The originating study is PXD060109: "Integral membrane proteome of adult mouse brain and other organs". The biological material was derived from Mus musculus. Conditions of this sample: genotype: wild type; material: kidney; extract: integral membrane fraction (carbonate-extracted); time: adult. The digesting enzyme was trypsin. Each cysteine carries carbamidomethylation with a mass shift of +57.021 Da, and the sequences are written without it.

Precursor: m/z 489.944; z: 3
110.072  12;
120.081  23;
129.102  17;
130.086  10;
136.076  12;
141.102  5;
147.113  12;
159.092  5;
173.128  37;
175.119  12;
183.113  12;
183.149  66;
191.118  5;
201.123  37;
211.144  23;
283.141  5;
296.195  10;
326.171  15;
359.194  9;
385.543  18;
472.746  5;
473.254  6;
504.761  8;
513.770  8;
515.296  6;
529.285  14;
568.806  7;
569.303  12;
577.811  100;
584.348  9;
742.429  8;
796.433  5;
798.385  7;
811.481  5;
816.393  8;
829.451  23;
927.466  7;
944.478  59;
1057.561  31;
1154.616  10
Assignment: ISIPLDSNLRPDK (0.99)
PTMs: none | Elemental formula: C64H110N18O21 | Monoisotopic mass: 1466.8093 Da | Bond coverage: 8 of 12 | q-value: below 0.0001 | From protein: Solute carrier family 22 member 19 (Slc22a19, Q8VCA0) | Residues: 75-87 | Precursor neutral mass: 1466.810 Da | Residues whose order the peaks leave open: I1-S2, S7-L9, P11-D12
Interpreted peaks: y1 147.11, y3 359.19, y4 515.30, y7 829.45, y8 944.48, y8++ 472.75, y9 1057.56, y9++ 529.29, y10 1154.62, y10++ 577.81, y10+++ 385.54, b2 201.12, y1-H2O 129.10, y1-NH3 130.09, y10-H2O++ 568.81, y10-NH3++ 569.30, b2-H2O 183.11, b3-H2O 296.20, a2 173.13, int. IP-CO 183.15, int. IP 211.14, int. PLD 326.17